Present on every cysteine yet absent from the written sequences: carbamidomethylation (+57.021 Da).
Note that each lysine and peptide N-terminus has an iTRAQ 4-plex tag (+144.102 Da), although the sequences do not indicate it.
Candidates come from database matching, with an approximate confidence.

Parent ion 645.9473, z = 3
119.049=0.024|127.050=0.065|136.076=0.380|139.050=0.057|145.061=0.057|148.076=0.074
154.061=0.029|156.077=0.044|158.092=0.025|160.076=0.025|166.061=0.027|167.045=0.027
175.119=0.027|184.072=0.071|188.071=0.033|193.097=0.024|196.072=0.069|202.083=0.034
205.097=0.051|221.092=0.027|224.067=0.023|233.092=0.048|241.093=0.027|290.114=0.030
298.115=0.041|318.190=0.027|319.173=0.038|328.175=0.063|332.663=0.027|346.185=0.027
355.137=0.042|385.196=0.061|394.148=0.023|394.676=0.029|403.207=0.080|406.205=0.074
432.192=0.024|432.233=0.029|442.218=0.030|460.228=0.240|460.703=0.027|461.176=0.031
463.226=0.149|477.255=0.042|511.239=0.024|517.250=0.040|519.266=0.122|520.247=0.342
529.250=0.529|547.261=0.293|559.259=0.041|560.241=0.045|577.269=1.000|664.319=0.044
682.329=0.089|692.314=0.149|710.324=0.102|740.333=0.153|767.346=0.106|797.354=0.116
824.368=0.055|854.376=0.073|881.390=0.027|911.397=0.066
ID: GGSGGSYGGGGSGGGYGGGSGSR - 99%
Mods: only the fixed ones
Formula: C73[13C]3H114N27[15N]O32
Theoretical neutral mass: 1934.8225 Da
Error: -1.3 ppm
Intensity explained: 83%
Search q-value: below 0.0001
Protein: Keratin, type I cytoskeletal 9 (KRT9, P35527)
Residues: 491-513
Order not fixed by the main ion series: G1-S3, G11-S12, G21-S22
Peaks accounted for:
127.050: internal GS-H2O
136.076: Y immonium
145.061: internal GS
158.092: y1-NH3
175.119: y1
184.072: internal GSG-H2O
193.097: internal YG-CO
202.083: internal GSG
221.092: internal YG
318.190: a3
319.173: y3
328.175: b3-H2O
346.185: b3
385.196: b4-H2O
403.207: b4
406.205: y4
432.233: a5
442.218: b5-H2O
460.228: b5
463.226: y5
519.266: a6
520.247: y6
529.250: b6-H2O
547.261: b6
559.259: y7-H2O
560.241: y7-NH3
577.269: y7
682.329: a7
692.314: b7-H2O
710.324: b7
740.333: y8
767.346: b8
797.354: y9
824.368: b9
854.376: y10
881.390: b10
911.397: y11

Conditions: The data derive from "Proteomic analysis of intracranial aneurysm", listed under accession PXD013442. Biological source: Homo sapiens. Sample conditions: material: brain vessel tissue; groups in itraq mix: control and three intracranial aneurysm subgroups (pooled). The digestion used trypsin. Precursors were fragmented using HCD; instrument: LTQ Orbitrap.